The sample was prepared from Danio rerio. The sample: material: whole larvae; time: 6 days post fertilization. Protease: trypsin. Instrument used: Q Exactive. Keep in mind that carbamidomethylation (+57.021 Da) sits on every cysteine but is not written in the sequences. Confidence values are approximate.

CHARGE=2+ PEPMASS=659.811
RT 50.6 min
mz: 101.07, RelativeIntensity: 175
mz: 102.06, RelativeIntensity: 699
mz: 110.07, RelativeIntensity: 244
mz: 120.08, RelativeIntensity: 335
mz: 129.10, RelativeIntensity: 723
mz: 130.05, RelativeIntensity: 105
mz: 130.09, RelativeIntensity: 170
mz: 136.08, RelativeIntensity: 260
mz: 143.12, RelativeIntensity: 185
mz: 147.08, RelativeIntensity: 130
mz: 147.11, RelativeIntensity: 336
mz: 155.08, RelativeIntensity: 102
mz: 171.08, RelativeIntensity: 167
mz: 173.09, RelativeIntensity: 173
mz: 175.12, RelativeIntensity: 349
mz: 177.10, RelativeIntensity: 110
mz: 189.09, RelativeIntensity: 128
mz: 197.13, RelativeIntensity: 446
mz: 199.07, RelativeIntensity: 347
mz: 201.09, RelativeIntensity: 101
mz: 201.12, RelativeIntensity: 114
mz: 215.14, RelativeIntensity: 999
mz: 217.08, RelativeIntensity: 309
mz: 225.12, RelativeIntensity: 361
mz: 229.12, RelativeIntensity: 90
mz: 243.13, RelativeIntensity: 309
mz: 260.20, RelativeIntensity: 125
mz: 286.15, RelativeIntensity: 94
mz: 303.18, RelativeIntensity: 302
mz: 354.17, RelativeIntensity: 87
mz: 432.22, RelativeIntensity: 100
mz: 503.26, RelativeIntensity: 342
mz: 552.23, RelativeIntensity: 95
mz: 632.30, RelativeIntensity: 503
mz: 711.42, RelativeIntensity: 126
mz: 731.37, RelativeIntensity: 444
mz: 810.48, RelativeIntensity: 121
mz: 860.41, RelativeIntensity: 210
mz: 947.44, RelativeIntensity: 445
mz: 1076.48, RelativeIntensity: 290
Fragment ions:
175.12 → y1+ +R
303.18 → y2+ +Q
432.22 → y3+ +E
503.26 → y4+ +A
632.30 → y5+ +E
731.37 → y6+ +V
860.41 → y7+ +E
947.44 → y8+ +S
1076.48 → y9+ +E
243.13 → b2+ +EL
286.15 → y2-NH3+
225.12 → b2-H2O+
354.17 → b3-H2O+
102.06 → a1+
215.14 → a2+
173.09 → int(EA-CO)
189.09 → int(ES-CO)
199.07 → int(ES-H2O)
201.09 → int(EA)
201.12 → int(EV-CO)
217.08 → int(ES)
229.12 → int(EV)
101.07 → imm Q
ID: ELESEVEAEQR [0.99]
Mods: none; Calculated monoisotopic mass: 1317.6048 Da; Explained intensity: 65%; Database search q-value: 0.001; Observed mass: 1317.607 Da; Order not fixed by the main ion series: E1-L2